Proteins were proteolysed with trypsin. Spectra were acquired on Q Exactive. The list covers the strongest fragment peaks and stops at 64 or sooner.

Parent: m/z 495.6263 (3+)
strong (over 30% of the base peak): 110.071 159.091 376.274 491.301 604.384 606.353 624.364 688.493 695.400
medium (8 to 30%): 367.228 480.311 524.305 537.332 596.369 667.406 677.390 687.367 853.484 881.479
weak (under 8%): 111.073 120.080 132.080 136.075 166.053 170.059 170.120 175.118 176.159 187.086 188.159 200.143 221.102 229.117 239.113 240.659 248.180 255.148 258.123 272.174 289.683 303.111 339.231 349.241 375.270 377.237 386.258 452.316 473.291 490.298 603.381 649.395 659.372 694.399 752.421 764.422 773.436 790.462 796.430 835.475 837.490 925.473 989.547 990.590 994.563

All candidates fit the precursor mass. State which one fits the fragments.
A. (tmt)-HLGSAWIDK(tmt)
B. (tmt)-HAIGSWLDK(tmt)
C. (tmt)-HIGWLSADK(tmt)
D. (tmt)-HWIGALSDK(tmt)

Best fit: A

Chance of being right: 99%
What each peak is: 110.071 is imm(H) | 111.073 is imm(H) 13C | 159.091 is imm(W) | 229.117 is int ID | 240.659 is b_2++ | 258.123 is int AW | 339.231 is a_1 | 367.228 is b_1 | 376.274 is y_1 | 452.316 is a_2 | 473.291 is y_2-H2O | 480.311 is b_2 | 491.301 is y_2 | 537.332 is b_3 | 596.369 is a_4 | 604.384 is y_3 | 606.353 is b_4-H2O | 624.364 is b_4 | 667.406 is a_5 | 677.390 is b_5-H2O | 695.400 is b_5 | 773.436 is y_4-NH3 | 790.462 is y_4 | 853.484 is a_6 | 881.479 is b_6 | 994.563 is b_7